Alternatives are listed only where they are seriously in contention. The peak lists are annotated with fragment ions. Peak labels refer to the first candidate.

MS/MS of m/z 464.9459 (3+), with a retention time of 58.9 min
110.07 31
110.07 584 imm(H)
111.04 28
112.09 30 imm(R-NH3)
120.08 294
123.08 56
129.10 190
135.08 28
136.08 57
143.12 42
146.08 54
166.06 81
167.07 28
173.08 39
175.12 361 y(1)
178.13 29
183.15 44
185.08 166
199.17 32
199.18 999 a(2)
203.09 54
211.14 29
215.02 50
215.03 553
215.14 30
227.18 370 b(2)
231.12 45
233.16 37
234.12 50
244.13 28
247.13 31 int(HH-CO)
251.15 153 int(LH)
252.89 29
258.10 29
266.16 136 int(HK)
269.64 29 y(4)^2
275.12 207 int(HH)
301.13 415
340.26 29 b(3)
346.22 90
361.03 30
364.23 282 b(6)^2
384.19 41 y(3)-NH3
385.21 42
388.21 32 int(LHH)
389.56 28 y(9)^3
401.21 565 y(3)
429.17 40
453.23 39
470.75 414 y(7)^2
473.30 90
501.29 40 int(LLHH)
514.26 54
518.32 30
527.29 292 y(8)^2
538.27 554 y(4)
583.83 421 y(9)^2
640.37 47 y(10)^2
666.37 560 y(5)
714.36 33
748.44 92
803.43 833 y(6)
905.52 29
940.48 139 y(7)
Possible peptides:
1. LILLHHKHPER	firm
Mods: none
Chemical formula: C64H105N21O14
Calculated monoisotopic mass: 1391.8150 Da
Error: +0.6 ppm
Backbone bonds with an ion: 9 of 10
Organism: Homo sapiens
Precursor neutral mass: 1391.816 Da

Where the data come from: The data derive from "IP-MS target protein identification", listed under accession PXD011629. Monoclonal antibodies were used to immunoprecipitate their target proteins from cell culture extracts, maize or zebrafish tissue lysates. The specific bands, identified by comparison with a negative antibody control on SDS-PAGE and Western blot, were excised and analysed by LC-MS/MS to identify the antigen. Experimental condition: material: SDS-PAGE gel band of immunoprecipitate; treatment: immunoprecipitation with monoclonal antibody; extract: antibody pull-down, in-gel digest. Digestion: trypsin. Which fragmentation method? HCD.